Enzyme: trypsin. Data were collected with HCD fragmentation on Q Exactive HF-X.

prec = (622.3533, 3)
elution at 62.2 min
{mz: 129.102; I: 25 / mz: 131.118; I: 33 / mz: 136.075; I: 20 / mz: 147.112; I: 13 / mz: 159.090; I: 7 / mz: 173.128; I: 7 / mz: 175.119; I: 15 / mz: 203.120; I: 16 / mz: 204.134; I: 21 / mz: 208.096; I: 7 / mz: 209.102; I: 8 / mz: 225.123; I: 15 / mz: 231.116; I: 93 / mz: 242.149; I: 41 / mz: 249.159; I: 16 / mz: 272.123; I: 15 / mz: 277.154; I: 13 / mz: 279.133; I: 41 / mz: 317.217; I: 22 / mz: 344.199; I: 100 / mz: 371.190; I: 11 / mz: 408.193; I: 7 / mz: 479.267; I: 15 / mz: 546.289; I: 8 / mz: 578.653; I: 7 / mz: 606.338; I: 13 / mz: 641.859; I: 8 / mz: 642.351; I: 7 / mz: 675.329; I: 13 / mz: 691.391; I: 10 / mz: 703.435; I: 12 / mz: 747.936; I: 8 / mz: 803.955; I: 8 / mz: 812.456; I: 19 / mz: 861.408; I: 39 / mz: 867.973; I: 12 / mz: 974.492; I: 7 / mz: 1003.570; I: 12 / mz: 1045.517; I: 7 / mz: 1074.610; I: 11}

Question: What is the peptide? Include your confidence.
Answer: LQEIVAHASNVSSLVLGK
Reliability: firm, 99%

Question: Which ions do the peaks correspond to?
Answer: y1-H2O 129.102 | y1 147.112 | y2 204.134 | b2-NH3 225.123 | b2 242.149 | y3 317.217 | b3 371.190 | y12(2+) 606.338 | y13(2+) 641.859 | y14(2+) 691.391 | y7 703.435 | y15(2+) 747.936 | y16(2+) 812.456 | y17-NH3(2+) 867.973 | y10 1003.570 | y11 1074.610
Probable second peptide in the scan: EAAIWELEER, 2+, precursor 623.31. Ions: y1 175.119 | b3 272.123 | y4 546.289 | y5 675.329 | y6 861.408 | y7 974.492